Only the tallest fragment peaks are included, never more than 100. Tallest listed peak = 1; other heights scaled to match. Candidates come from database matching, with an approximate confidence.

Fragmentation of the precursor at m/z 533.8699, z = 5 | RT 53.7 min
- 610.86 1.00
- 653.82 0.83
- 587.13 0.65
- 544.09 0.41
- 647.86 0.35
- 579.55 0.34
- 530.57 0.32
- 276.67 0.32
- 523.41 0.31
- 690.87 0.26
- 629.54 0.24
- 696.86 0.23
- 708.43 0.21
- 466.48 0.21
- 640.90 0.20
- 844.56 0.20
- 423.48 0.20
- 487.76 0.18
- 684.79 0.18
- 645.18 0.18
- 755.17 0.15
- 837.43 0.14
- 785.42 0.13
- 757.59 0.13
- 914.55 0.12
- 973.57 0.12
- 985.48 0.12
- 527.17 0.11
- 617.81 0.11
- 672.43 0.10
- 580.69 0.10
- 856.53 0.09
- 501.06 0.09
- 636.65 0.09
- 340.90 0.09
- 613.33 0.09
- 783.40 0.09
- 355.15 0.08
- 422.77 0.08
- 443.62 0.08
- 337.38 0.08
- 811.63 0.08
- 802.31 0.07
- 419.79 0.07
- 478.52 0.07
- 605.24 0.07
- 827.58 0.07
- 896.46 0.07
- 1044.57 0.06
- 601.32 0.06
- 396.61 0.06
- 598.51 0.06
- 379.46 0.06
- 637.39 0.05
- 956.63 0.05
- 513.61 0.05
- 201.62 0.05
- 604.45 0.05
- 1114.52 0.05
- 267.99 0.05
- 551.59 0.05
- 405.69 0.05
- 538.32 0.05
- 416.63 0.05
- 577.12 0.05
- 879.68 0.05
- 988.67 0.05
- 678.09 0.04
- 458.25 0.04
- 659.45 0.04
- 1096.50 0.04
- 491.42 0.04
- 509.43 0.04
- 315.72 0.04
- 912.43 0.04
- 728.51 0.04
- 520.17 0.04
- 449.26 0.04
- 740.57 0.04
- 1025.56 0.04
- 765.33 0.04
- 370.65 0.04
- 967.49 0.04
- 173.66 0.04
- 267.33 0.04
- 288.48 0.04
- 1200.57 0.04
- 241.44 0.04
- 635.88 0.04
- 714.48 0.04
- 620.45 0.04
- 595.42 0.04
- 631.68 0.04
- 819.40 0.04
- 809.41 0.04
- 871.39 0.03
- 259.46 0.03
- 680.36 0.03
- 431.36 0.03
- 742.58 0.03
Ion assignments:
- 337.38: b_3
- 355.15: b_6^2
- 466.48: b_4
- 501.06: y_13^3
- 544.09: y_14^3
- 579.55: b_5 or y_10^2
- 587.13: y_15^3
- 629.54: y_5
- 653.82: y_17^3
- 672.43: y_12^2
- 708.43: b_6
- 740.57: y_6-NH3
- 755.17: b_13^2
- 757.59: y_6
- 811.63: b_14^2
- 837.43: b_7
- 844.56: y_7
- 879.68: y_15^2
- 956.63: y_8-NH3
- 973.57: y_8
Proposed peptides:
- AQHELEEAEERADIAESQVNKLR (secure)
Mods: none
Chemical formula: C110H181N35O42
Mass error: +1.0 ppm
Explained intensity: 36%
Precursor neutral mass: 2664.313 Da
Residues the ladder does not order: A1-H3, L5-E6, A12-D13, V19-R23

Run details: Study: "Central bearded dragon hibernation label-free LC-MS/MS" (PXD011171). The origin of the sample is Pogona vitticeps. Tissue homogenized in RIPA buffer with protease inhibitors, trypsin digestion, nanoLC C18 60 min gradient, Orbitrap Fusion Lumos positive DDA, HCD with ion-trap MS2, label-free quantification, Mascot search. Digestion was done with trypsin. Instrument | Orbitrap Fusion Lumos. Fragment tolerance: 0.5 m/z.